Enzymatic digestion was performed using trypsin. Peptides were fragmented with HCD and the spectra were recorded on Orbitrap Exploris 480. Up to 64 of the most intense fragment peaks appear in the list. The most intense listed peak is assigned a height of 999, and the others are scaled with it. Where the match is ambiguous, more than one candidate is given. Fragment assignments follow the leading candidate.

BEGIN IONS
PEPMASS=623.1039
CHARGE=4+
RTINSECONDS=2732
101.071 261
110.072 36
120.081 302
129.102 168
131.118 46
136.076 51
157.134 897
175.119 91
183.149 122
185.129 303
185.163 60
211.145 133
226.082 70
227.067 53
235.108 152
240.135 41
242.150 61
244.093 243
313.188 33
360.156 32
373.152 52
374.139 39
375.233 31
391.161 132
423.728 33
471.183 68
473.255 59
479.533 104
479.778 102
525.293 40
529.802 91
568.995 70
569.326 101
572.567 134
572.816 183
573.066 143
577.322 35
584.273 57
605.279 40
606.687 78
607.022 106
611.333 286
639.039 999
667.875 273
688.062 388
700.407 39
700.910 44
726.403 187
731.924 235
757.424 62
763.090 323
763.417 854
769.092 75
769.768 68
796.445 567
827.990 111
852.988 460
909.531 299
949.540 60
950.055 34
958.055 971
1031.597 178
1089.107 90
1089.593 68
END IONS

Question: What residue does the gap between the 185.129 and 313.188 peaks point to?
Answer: Subtraction gives 128.059, which matches the residue mass of glutamine (Q) (128.059).

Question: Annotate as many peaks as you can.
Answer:
101.07	immonium Q
120.08	immonium F
136.08	immonium Y
157.13	a2
175.12	y1
183.15	internal PL-CO
185.13	b2
211.15	internal PL
242.15	internal LQ
244.09	internal QD
313.19	b3
360.16	internal DFP
375.23	y3
391.16	internal QDF
423.73	y7++
473.26	y8++
529.80	y9++
569.00	y14+++
569.33	y14+++ 13C
606.69	y15+++
607.02	y15+++ 13C
611.33	y10++
639.04	y16+++
667.88	y11++
688.06	y17+++
726.40	y18+++
731.92	y12++
769.09	y19+++
796.45	y13++
852.99	y14++
909.53	y15++
949.54	y16-NH3++
958.06	y16++
1031.60	y17++
1089.11	y18++

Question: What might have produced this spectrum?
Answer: ALQDFPLIEKIYLVGREETVR, 0.99